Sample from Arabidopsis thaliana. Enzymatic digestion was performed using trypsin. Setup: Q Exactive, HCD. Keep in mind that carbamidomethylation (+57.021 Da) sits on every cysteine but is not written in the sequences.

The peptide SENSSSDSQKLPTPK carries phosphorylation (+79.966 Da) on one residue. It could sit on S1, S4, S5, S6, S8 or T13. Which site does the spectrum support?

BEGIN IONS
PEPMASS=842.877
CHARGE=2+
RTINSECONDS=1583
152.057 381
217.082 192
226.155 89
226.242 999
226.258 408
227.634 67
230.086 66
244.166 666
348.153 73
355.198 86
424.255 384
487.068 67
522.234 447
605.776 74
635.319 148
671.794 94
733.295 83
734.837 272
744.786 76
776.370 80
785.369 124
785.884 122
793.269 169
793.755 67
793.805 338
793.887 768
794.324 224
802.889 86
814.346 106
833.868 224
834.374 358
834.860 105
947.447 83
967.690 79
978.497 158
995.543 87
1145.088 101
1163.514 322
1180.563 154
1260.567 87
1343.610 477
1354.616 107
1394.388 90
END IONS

Placement on T13 fits y4 at 522.234, y5 at 635.319 and b12 at 1260.567; placement on S8 does not. The ion evidence from y4 at 522.234, y5 at 635.319 and y8 at 978.497 matches a modified T13 and not a modification on S6. y4 at 522.234, y8 at 978.497 and b11 at 1163.514 can be matched with the modification on T13, but not with it on S5. The modified site is T13, giving SENSSSDSQKLPT(ph)PK.

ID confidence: 99%
Assignments: 217.082 (b2) | 226.155 (y2-H2O) | 244.166 (y2) | 424.255 (y4-H3PO4) | 522.234 (y4) | 635.319 (y5) | 734.837 (y13++) | 793.887 (prec-H3PO4++) | 833.868 (prec-H2O++) | 834.374 (prec-NH3++) | 978.497 (y8) | 995.543 (y9-H3PO4) | 1163.514 (b11) | 1180.563 (y10) | 1260.567 (b12) | 1343.610 (b13-H3PO4) | 1354.616 (y12)